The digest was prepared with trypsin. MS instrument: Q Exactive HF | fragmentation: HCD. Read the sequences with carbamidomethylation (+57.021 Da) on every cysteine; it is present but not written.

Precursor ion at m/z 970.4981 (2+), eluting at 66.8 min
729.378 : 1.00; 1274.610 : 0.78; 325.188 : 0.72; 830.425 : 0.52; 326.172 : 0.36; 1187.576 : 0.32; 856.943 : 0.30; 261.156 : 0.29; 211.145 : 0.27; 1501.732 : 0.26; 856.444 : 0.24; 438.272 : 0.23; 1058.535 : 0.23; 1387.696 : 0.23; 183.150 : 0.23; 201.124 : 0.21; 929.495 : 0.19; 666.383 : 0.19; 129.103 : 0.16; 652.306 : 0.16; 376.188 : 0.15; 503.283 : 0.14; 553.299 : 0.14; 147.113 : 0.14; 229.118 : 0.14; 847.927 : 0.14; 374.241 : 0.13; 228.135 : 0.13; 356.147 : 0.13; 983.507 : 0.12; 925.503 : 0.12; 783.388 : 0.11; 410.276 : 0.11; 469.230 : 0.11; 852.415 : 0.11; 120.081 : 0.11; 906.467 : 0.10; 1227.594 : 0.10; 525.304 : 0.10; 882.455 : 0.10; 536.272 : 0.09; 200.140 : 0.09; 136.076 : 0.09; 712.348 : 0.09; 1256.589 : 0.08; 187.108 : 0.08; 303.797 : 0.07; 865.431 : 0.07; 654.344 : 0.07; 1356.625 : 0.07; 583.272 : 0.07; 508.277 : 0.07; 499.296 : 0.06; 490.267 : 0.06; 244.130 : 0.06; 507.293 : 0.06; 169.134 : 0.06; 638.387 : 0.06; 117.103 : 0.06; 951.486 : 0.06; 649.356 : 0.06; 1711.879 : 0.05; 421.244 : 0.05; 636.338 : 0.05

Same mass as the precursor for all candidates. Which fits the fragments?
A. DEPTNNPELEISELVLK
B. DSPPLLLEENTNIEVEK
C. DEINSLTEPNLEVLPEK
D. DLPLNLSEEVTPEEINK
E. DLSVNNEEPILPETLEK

Answer: D

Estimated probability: 0.99
What each peak is:
y1-H2O 129.10
y1 147.11
int. LP-CO 183.15
int. LN-CO 200.14
a2 201.12
int. LP 211.15
int. LN 228.14
b2 229.12
y2-NH3 244.13
y2 261.16
int. PLN 325.19
b3 326.17
int. PEE 356.15
y3 374.24
b4-H2O 421.24
int. LPLN 438.27
int. PEEI 469.23
y4 503.28
a5 525.30
b5-NH3 536.27
b5 553.30
int. PEEIN 583.27
a6 638.39
b6-NH3 649.36
int. PLNLSE 654.34
b6 666.38
y6-NH3 712.35
y6 729.38
y7 830.43
y15-NH3(2+) 847.93
y15(2+) 856.44
y15(2+) 13C 856.94
b8-NH3 865.43
b8 882.46
y8 929.50
y9 1058.54
y10 1187.58
y11 1274.61
y12 1387.70
y13 1501.73
y15 1711.88